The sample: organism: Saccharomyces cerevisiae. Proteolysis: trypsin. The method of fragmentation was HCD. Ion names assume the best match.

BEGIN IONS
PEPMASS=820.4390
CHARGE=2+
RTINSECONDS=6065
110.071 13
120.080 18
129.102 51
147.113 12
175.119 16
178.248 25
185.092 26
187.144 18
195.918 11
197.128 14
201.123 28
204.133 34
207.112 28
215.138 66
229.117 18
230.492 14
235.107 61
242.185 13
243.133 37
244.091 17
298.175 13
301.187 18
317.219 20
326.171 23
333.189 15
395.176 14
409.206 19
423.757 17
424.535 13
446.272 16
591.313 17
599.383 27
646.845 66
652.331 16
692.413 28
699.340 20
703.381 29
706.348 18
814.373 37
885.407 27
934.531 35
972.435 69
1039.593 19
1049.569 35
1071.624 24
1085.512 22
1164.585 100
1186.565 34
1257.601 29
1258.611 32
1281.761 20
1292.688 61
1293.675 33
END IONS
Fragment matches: y1 +R 175.119, y3 +SA 333.189, y4 +I 446.272, y6 +FV 692.413, y8 +LE 934.531, y9 +D 1049.569, y10 +D 1164.585, y11 +K 1292.688, y11^2 646.845, y12^2 +I 703.381, b2 +SF 235.107, b5 +IKD 591.313, b6 +D 706.348, a2 207.112, immonium F 120.080
Suggested sequence: SFIKDDLEFVISAR
ID confidence: 99%
Not ruled out: none in contention
Formula: C75H118N18O23
Matched intensity: 37%
Bond coverage: 9 of 13
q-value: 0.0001
Observed mass: 1638.863 Da